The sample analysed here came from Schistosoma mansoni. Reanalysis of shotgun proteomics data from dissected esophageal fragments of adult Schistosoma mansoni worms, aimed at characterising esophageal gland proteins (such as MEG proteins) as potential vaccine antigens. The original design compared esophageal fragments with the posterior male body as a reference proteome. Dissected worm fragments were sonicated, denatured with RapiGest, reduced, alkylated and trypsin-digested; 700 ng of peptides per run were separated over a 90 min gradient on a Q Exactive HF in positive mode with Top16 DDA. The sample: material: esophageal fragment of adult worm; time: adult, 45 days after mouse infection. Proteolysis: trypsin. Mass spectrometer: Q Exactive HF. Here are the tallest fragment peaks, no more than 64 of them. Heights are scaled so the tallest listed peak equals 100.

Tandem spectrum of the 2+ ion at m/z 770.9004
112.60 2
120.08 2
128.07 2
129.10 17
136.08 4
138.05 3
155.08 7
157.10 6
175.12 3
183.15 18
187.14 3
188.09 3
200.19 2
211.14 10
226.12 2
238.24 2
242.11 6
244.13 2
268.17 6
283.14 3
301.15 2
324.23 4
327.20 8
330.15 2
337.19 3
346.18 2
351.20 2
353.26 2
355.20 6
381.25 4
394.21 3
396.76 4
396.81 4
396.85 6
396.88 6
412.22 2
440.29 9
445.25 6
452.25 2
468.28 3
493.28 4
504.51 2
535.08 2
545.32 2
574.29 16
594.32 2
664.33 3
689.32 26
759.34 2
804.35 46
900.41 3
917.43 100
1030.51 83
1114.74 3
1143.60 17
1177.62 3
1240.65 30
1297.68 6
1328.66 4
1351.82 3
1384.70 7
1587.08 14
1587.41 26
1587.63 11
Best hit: GVSGPIILDDEVNGR
Match probability: 99%
Modified residues: none
Formula: C65H109N19O24
Calculated mass: 1539.7893 Da
Error: -2.0 ppm
Intensity explained: 74%
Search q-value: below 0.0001
Identified fragments: 129.10 [a2], 155.08 [internal GP], 157.10 [b2], 175.12 [y1], 183.15 [internal PI-28], 211.14 [internal PI], 226.12 [b3-18], 242.11 [internal SGP], 244.13 [b3], 268.17 [internal GPI], 283.14 [b4-18], 301.15 [b4], 324.23 [internal PII], 346.18 [y3], 355.20 [internal SGPI], 381.25 [internal GPII], 445.25 [y4], 493.28 [b6-18], 574.29 [y5], 689.32 [y6], 804.35 [y7], 900.41 [y8-17], 917.43 [y8], 1030.51 [y9], 1143.60 [y10], 1240.65 [y11], 1297.68 [y12], 1384.70 [y13]